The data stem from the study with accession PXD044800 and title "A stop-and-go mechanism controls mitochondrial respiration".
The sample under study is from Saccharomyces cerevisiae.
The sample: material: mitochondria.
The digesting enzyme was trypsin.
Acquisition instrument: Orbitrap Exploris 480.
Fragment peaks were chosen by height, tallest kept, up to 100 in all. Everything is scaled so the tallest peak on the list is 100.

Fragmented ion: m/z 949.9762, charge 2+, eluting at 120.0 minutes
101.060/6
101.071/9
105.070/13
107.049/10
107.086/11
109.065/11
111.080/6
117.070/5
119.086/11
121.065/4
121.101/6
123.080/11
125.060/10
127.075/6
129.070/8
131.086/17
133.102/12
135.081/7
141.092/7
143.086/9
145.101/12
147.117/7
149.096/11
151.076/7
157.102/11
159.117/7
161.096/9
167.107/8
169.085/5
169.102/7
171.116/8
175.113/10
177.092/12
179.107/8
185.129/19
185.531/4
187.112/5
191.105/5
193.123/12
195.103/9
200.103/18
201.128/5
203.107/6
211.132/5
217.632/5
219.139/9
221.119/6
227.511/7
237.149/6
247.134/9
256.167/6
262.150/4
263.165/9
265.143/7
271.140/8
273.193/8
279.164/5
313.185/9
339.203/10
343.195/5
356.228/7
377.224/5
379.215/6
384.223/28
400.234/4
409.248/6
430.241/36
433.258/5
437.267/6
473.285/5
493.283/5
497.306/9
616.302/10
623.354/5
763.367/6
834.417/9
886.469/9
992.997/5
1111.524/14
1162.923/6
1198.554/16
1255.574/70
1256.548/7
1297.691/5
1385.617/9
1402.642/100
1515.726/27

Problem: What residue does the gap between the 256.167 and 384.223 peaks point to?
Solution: The match is glutamine (Q): gap 128.056, residue mass 128.059.

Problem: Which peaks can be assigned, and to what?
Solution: 262.150 [y2 +SR] | 430.241 [y4 +PA] | 616.302 [y5 +E(cam)] | 763.367 [y6 +F] | 834.417 [y7 +A] | 1111.524 [y9 +YN] | 1198.554 [y10 +S] | 1255.574 [y11 +G] | 1402.642 [y12 +F] | 1515.726 [y13 +I] | 185.129 [b2 +LA] | 256.167 [b3 +A] | 384.223 [b4 +Q] | 497.306 [b5 +I] | 1385.617 [y12-NH3] | 356.228 [a4] | 271.140 [int(AAQ)] | 101.071 [imm. Q]

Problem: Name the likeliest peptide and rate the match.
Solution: {"LAAQIFGSYNAFE(cam)PASR": 0.90}

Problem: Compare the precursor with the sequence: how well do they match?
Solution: The calculated m/z is 949.9734, so the error is +2.9 ppm.

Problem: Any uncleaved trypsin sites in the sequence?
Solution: No missed sites.

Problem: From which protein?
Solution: Cytochrome b-c1 complex subunit 1, mitochondrial (COR1, P07256), residues 280 to 296.